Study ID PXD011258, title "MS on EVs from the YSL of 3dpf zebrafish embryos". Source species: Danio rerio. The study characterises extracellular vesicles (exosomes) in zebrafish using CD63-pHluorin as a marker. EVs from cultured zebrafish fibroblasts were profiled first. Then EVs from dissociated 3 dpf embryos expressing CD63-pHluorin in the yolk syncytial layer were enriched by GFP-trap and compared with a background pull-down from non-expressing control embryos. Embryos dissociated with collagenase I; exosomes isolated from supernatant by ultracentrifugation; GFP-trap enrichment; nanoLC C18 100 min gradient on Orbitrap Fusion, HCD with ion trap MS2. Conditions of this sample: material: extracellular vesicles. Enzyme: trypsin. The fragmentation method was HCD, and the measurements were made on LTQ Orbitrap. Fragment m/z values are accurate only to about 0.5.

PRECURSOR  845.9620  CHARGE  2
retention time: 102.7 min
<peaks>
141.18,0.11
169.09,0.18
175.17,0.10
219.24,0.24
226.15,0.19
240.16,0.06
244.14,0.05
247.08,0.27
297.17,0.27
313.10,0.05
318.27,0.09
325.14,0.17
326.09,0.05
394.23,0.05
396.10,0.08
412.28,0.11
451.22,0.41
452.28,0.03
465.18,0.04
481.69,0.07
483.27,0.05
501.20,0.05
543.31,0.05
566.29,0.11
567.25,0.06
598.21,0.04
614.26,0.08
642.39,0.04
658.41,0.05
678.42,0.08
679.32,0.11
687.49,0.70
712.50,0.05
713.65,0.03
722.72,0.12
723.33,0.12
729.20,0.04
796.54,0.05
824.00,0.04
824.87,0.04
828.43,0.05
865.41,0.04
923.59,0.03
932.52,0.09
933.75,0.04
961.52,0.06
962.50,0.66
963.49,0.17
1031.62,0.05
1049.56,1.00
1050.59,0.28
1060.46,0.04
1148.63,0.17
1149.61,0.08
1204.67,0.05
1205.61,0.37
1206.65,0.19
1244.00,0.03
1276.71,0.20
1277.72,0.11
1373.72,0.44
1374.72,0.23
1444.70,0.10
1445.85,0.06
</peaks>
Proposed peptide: VFAPAGVSPSVLN[Deamidated]LYR, probability 0.98
Modified residues: deamidation on N13 | Formula: C79H123N19O22 | Precursor mass error: +0.3 ppm | Cleavages seen: 13 of 15 | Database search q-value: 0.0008 | Protein: Vitellogenin 2 (vtg2, Q1MTC4) | Taxon: Danio rerio | Neutral mass: 1689.909 Da | Residues the ladder does not order: S10-V11, L14-Y15
Assigned peaks: 175.17 [y1] | 451.22 [y3] | 566.29 [y4] | 679.32 [y5] | 865.41 [y7] | 962.50 [y8] | 481.69 [y8^2+] | 1049.56 [y9] | 1148.63 [y10] | 1205.61 [y11] | 1276.71 [y12] | 1373.72 [y13] | 687.49 [y13^2+] | 1444.70 [y14] | 723.33 [y14^2+] | 796.54 [y15^2+] | 247.08 [b2] | 318.27 [b3] | 543.31 [b6] | 642.39 [b7] | 1031.62 [y9-H2O] | 678.42 [y13-H2O^2+] | 219.24 [a2] | 614.26 [a7] | 452.28 [y3 isotope] | 567.25 [y4 isotope] | 963.49 [y8 isotope] | 1050.59 [y9 isotope] | 1149.61 [y10 isotope] | 1206.65 [y11 isotope] | 1277.72 [y12 isotope] | 1374.72 [y13 isotope] | 1445.85 [y14 isotope]